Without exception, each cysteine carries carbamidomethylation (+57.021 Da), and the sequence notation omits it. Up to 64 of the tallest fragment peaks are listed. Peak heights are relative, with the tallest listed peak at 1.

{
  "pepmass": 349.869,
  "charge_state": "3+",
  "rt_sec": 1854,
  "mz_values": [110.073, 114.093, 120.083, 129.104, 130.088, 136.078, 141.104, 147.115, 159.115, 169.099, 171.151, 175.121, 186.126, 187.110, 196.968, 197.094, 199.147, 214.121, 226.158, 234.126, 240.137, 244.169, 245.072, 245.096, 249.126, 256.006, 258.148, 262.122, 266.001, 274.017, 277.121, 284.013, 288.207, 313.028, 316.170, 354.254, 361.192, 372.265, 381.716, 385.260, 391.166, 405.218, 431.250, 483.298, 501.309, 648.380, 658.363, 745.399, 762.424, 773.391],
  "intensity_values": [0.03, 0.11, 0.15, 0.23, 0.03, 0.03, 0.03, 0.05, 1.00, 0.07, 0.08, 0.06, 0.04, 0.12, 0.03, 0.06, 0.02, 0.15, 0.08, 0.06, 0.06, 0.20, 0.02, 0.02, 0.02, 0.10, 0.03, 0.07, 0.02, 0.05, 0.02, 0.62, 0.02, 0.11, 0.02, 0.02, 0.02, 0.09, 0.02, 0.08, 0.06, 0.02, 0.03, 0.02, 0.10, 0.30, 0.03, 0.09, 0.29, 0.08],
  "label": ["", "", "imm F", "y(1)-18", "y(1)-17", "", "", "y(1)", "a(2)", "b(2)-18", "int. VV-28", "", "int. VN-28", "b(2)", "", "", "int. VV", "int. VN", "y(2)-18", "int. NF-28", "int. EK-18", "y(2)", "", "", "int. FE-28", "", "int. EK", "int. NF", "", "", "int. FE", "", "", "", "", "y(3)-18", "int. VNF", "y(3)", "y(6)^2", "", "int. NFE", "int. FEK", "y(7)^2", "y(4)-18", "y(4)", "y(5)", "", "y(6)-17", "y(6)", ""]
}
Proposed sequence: SVVNFEKPK - 0.99
Elemental formula: C48H78N12O14; Matched intensity: 70%; Organism: Homo sapiens; Neutral mass: 1046.585 Da; Residues the ladder does not order: S1-V2

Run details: The sample derives from Homo sapiens. Which fragmentation method? HCD.